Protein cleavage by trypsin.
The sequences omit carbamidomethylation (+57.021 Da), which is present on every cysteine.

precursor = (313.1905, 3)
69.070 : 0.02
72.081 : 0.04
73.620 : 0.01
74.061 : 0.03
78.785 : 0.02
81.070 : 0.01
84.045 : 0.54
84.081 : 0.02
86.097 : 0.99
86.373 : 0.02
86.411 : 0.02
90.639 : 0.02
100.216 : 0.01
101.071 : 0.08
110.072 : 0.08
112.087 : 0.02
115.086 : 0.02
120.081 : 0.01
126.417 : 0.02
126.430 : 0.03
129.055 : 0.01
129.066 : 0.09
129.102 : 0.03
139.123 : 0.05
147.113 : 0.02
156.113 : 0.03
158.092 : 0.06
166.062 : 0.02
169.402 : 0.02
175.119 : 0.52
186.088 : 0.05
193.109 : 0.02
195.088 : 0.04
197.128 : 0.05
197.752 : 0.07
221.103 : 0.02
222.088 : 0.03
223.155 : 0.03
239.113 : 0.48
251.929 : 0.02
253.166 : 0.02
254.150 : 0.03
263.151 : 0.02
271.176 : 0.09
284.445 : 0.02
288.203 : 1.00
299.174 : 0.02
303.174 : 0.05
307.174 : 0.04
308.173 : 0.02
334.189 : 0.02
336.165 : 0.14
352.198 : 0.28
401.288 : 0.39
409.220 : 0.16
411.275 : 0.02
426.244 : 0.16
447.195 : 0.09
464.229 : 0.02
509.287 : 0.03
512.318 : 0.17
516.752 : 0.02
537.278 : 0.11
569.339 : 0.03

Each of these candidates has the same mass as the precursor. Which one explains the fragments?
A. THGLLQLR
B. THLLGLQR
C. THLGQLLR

Which one? C, THLGQLLR.

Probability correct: 99%
Labelled peaks:
- 74.06: a1
- 84.05: imm. Q-NH3
- 86.10: imm. L/I
- 101.07: imm. Q
- 110.07: imm. H
- 112.09: imm. R-NH3
- 158.09: y1-NH3
- 175.12: y1
- 186.09: int. GQ
- 221.10: b2-H2O
- 239.11: b2
- 271.18: y2-NH3
- 288.20: y2
- 299.17: int. LGQ
- 308.17: int. HLG
- 334.19: b3-H2O
- 352.20: b3
- 401.29: y3
- 409.22: b4
- 512.32: y4-NH3
- 537.28: b5
- 569.34: y5-NH3